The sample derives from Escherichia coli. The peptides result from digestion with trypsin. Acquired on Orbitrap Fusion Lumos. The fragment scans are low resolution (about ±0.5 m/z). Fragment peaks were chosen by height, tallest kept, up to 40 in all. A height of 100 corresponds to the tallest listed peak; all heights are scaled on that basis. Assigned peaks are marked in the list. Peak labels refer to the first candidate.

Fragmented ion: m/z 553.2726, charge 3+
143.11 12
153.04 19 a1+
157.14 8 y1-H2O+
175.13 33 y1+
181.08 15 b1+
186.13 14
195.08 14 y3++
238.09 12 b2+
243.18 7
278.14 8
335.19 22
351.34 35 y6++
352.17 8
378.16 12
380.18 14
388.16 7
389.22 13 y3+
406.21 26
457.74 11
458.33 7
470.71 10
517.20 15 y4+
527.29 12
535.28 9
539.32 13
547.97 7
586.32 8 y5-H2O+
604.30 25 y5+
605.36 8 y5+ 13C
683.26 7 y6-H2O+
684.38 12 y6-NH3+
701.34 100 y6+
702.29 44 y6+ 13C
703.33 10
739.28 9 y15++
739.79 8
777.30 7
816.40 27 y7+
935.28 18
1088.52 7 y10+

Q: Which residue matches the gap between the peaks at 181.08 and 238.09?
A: Observed difference: 57.01. Matching residue: glycine (G). Residue mass: 57.02.

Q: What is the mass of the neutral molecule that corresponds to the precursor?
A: 1656.796 Da [(m/z − 1.00728) × 3].

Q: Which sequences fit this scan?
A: [+43.0058]-HGGGAFSGKDPSKVDR - 0.90

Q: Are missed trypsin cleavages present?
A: The enzyme failed to cut after K9 and K13, giving a count of 2.

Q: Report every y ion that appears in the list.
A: y1, y3, y4, y5, y6, y7, y10 and y15.